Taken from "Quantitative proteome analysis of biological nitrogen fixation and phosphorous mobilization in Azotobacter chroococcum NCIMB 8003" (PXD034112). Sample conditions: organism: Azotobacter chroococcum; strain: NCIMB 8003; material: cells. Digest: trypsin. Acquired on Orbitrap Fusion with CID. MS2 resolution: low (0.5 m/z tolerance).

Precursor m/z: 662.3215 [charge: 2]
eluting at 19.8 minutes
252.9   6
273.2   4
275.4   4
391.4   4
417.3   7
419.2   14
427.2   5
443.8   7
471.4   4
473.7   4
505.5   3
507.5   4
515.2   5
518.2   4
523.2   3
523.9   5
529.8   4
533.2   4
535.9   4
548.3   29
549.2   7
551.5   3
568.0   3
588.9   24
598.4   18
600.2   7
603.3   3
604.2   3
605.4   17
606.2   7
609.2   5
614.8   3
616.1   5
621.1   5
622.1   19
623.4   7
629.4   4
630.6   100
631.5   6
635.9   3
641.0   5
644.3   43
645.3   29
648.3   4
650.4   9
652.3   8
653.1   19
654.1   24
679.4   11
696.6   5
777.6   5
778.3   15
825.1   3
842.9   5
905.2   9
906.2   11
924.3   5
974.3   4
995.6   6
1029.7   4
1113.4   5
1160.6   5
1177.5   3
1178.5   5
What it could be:
1. FM(+15.99)NHVMESGKK (firm, 99%)
Molecular formula: C56H90N16O17S2 | Precursor error: +13.1 ppm | Matched intensity: 27% | Bond coverage: 7 of 10 | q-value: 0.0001 | Stretches of unproven order: N3-H4, S8-K10
Peak identities:
ion	m/z
y4	419.2
y9 2+	515.2
a4	518.2
y5	548.3
y5 13C	549.2
y10 2+	588.9
parent-H2O 2+	653.1
parent-NH3 2+	654.1
y6	679.4
y7	778.3
b7	905.2
b8-H2O	974.3
b10	1177.5